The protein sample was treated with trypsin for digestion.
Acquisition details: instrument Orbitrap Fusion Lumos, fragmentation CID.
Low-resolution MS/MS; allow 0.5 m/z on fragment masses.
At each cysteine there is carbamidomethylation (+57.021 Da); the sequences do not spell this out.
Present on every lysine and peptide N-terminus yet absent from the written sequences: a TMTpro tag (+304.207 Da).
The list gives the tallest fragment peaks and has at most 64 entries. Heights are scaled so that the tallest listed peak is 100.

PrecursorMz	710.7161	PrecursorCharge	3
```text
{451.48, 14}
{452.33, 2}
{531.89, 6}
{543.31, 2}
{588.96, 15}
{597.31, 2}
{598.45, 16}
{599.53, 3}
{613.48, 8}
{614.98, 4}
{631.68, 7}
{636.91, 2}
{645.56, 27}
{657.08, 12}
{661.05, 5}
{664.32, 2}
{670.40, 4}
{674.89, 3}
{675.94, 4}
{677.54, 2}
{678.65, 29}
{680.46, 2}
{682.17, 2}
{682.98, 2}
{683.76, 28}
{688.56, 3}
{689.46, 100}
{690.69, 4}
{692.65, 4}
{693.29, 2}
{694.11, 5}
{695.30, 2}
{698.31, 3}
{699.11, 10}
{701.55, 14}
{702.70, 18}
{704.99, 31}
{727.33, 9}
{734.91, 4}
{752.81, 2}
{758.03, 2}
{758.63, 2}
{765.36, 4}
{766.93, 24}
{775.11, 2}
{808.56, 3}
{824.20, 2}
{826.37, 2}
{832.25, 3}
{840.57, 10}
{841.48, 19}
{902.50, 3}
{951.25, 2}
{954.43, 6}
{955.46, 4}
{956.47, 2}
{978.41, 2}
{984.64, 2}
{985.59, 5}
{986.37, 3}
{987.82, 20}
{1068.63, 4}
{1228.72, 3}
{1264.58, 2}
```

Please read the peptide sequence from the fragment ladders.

Precursor: m/z 710.7161; charge: 3+; neutral mass: 2129.126 Da.

Start at 19.018 (water plus a proton) and follow the y series from the C-terminus:
y1 451.48: +432.46 = K(+304.21)
y2 598.45: +146.97 = F
y3 727.33: +128.88 = E
y4 841.48: +114.15 = N
y5 954.43: +112.95 = L/I
y6 1068.63: +114.20 = N
y7 1228.72: +160.09 = C(+57.02)
Beyond the last y ion, up to the whole peptide (MH+): 901.41 = unidentified residues

b series, N-terminal residue first, counted from a proton (1.007):
b? 664.32: +663.31 = unidentified residues
b? 765.36: +101.04 = T
b? 902.50: +137.14 = H

Sequence with mass gaps: [gap 663.31]THCNLNEFK. I and L are not distinguished.

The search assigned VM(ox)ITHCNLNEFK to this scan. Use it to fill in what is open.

- (tmtpro)-VM(ox)I: calculated 663.395, observed 663.31
Peptide mass: 2129.126 Da (calculated).

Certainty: 99%
Explained peaks:
451.48  y1 +K
598.45  y2 +F
727.33  y3 +E
841.48  y4 +N
954.43  y5 +L
1068.63  y6 +N
1228.72  y7 +C
614.98  y7(2+)
683.76  y8(2+) +H
664.32  b3 +VM(ox)I
765.36  b4 +T
902.50  b5 +H
531.89  b6(2+) +C
588.96  b7(2+) +N
645.56  b8(2+) +L
702.70  b9(2+) +N
766.93  b10(2+) +E
840.57  b11(2+) +F
704.99  parent-18(3+)
452.33  y1 13C
599.53  y2 13C
955.46  y5 13C